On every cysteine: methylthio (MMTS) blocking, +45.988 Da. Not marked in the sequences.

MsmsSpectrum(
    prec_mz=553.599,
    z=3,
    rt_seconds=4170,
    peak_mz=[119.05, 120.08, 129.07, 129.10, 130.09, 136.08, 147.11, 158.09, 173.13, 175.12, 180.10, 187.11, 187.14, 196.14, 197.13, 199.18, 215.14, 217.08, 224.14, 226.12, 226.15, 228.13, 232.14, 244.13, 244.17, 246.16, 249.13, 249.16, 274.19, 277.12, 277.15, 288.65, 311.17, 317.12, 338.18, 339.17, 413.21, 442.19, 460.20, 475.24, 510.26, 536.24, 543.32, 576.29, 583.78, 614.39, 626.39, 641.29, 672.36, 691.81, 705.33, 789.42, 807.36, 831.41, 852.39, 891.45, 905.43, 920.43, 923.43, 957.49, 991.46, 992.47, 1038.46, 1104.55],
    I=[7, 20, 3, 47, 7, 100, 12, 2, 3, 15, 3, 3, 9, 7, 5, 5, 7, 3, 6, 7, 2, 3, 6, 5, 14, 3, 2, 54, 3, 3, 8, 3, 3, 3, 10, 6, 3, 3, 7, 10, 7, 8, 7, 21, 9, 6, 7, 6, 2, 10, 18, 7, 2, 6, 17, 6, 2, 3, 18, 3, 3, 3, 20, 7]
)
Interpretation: YLTDKDAFETHYR
Reliability: firm
Runners-up: none in contention
Modifications: none; Molecular formula: C75H107N19O24; Theoretical neutral mass: 1657.7736 Da; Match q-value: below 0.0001; Protein: Cell division control protein 53 (CDC53, Q12018); Protein positions: 470-482; Taxon: Saccharomyces cerevisiae
Assignments:
* 120.08 = imm(F)
* 136.08 = imm(Y)
* 158.09 = y1-NH3
* 175.12 = y1
* 187.14 = LT-CO internal
* 197.13 = LT-H2O internal
* 215.14 = LT internal
* 217.08 = TD internal
* 244.13 = DK internal
* 249.16 = a2
* 277.12 = FE internal
* 277.15 = b2
* 288.65 = y4^2
* 338.18 = y2
* 460.20 = TDKD internal
* 475.24 = y3
* 576.29 = y4
* 583.78 = y9^2
* 641.29 = y10^2
* 691.81 = y11^2
* 705.33 = y5
* 852.39 = y6
* 905.43 = y7-H2O
* 923.43 = y7
* 1038.46 = y8

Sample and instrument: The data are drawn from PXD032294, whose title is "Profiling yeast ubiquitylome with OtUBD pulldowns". Sample: Saccharomyces cerevisiae. Digestion of the proteins employed trypsin. For these measurements the instrument was Q Exactive.